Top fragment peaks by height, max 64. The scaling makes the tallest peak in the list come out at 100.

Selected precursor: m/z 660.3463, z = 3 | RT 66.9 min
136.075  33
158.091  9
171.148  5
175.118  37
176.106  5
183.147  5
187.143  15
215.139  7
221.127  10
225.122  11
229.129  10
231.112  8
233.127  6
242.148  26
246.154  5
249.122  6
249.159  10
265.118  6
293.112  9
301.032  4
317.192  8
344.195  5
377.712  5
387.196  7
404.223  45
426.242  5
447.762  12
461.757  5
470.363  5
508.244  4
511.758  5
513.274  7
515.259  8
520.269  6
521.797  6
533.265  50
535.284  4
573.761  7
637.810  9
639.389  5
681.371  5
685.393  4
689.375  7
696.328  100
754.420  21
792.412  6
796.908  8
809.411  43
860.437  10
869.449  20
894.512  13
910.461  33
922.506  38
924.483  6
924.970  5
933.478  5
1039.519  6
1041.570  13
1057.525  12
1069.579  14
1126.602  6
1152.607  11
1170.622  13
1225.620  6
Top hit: IQQLRDPAFTLYESAAR (firm, 99%)
Modified residues: none
Monoisotopic mass: 1978.0272 Da
Mass error: -5.1 ppm
Cleavages seen: 14 of 16
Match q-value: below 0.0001
Protein: Dihydrolipoyl dehydrogenase (lpd, A0A0K2GJQ9)
Taxon: Nitrospira moscoviensis
Observed mass: 1978.017 Da
Order not shown by the fragments: Q3-R5
Peaks accounted for: 696.328 is y6, 533.265 is y5, 404.223 is y4, 809.411 is y7, 922.506 is b8, 175.118 is y1, 136.075 is imm(Y), 910.461 is y8, 242.148 is b2, 754.420 is b6, 869.449 is y15(2+), 187.143 is int(TL-CO), 1069.579 is b9, 894.512 is a8, 1170.622 is b10, 1057.525 is y9, 225.122 is b2-NH3, 1152.607 is b10-H2O, 860.437 is y15-H2O(2+), 221.127 is int(FT-CO), 229.129 is y2-NH3, 158.091 is y1-NH3, 293.112 is int(YE), 231.112 is int(FT-H2O), 515.259 is y5-H2O, 796.908 is y14-NH3(2+), 317.192 is y3, 215.139 is int(TL), 513.274 is int(QLRD), 387.196 is y4-NH3, 1039.519 is y9-H2O, 249.122 is int(FT), 265.118 is int(YE-CO), 520.269 is y9-H2O(2+), 1225.620 is y11, 639.389 is b5, 461.757 is b8(2+), 377.712 is b6(2+), 933.478 is y16(2+), 246.154 is y2, 924.970 is y16-NH3(2+), 426.242 is b7(2+), 535.284 is b9(2+)

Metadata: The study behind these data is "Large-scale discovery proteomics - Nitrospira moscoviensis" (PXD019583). The sample originates from Nitrospira moscoviensis. The sample: run type: fraction series; strain: M-1; genome: NZ_CP011801.1; material: cells; medium: NOB mineral salts medium with nitrite; setting: membrane bioreactor, steady state; extract: soluble protein fraction, high pH reversed-phase fractionated; fraction: high pH fraction 6. Digestion was done with trypsin. Instrument of acquisition: Q Exactive.